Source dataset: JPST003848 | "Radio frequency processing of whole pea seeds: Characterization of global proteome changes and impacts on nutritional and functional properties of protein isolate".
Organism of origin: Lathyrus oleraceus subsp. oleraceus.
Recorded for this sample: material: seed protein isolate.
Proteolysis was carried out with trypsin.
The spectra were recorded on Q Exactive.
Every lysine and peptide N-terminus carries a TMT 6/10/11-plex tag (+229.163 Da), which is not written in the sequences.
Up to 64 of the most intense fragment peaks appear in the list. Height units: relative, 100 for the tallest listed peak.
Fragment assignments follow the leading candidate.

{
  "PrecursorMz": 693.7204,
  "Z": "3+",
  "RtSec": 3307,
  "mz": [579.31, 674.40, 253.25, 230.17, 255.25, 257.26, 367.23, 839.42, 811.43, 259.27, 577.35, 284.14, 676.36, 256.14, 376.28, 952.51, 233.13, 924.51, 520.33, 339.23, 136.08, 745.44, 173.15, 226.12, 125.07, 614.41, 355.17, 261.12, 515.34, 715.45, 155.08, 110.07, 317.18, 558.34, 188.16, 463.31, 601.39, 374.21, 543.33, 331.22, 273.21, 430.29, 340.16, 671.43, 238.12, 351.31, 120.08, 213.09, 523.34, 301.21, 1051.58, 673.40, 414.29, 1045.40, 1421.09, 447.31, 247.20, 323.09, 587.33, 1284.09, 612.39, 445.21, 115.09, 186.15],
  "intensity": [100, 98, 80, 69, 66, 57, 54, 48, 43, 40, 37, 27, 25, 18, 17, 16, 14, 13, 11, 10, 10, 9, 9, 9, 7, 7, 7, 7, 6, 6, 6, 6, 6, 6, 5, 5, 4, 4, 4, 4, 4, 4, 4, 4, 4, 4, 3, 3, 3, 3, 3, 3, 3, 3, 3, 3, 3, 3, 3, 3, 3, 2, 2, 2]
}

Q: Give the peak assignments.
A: 376.28 -> y1, 463.31 -> y2, 520.33 -> y3, 577.35 -> y4, 674.40 -> y5, 745.44 -> y6, 367.23 -> b1, 579.31 -> b3, 676.36 -> b4, 839.42 -> b5, 952.51 -> b6, 1051.58 -> b7, 339.23 -> a1, 811.43 -> a5, 924.51 -> a6, 155.08 -> internal PG, 213.09 -> internal PD, 226.12 -> internal APG, 233.13 -> internal PY-28, 256.14 -> internal PW-28, 261.12 -> internal PY, 284.14 -> internal PW, 355.17 -> internal PWA, 374.21 -> internal PYI, 110.07 -> H immonium, 136.08 -> Y immonium, 230.17 -> intact tag

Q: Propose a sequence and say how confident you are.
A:
1. HPDPYIVPWAPGGSK: 0.99